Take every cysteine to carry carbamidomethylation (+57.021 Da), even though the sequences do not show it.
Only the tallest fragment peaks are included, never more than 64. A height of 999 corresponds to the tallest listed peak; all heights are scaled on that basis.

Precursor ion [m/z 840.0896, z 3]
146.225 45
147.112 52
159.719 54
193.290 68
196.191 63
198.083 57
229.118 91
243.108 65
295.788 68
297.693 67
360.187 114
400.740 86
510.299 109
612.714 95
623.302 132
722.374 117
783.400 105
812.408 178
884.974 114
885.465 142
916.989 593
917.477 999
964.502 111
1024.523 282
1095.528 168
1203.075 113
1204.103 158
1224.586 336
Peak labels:
147.112 → y1
229.118 → b2
243.108 → int(NQ)
510.299 → int(PLGNK)
623.302 → y5
722.374 → y6
783.400 → y13(2+)
884.974 → y16-64(2+)
916.989 → y16(2+)
964.502 → y8
1024.523 → y18(2+)
1095.528 → y9
1203.075 → y21(2+)
1224.586 → y10
Peptide matches: {"IDNQSQPLGNKVEMEIVSM[Oxidation]LEK": "99%"}
Mods: oxidation on M19 | Calculated monoisotopic mass: 2517.2455 Da | Cleavages seen: 11 of 21 | Measured neutral mass: 2517.247 Da

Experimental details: Sample from Homo sapiens. Proteins were proteolysed with trypsin. Fragmentation by HCD.